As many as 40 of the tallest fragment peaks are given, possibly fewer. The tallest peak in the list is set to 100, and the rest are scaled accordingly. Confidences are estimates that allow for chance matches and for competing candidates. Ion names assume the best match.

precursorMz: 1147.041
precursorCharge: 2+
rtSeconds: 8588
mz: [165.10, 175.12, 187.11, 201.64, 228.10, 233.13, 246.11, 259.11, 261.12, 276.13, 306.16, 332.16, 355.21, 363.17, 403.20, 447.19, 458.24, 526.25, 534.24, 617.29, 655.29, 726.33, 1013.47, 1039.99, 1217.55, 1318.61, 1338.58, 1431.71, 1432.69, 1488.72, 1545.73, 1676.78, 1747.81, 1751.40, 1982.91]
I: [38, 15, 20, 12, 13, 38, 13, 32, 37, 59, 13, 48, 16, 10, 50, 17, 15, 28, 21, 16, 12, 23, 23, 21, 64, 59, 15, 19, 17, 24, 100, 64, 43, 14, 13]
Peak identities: {"y1+ +R": 175.12, "y2+ +M": 306.16, "y4+ +GY": 526.25, "y5+ +E": 655.29, "y6+ +A": 726.33, "y9+ +SSL": 1013.47, "y11+ +GF": 1217.55, "y12+ +T": 1318.61, "y13+ +L": 1431.71, "y14+ +G": 1488.72, "y15+ +G": 1545.73, "y16+ +M": 1676.78, "y17+ +A": 1747.81, "y20++ +PYA": 1039.99, "b6+": 617.29, "a2+": 187.11, "int PY-CO": 233.13, "int PY": 261.12, "int PYA": 332.16, "int PYAA": 403.20}
Possible peptides:
1. DVPYAAMGGLTGFSSLAEGYMR 0.99
Formula: C101H153N25O32S2
Calculated monoisotopic mass: 2292.0555 Da
Matched intensity: 70%
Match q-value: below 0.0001
Observed mass: 2292.067 Da
Residues the ladder does not order: D1-V2, P3-A5, G12-F13, S14-L16, G19-Y20

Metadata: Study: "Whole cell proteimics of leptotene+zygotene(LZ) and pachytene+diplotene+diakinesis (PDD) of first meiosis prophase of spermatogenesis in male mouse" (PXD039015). Taxon: Mus musculus. Protease for the digest: trypsin. The instrument in this experiment was Q Exactive Plus; ions were fragmented by HCD.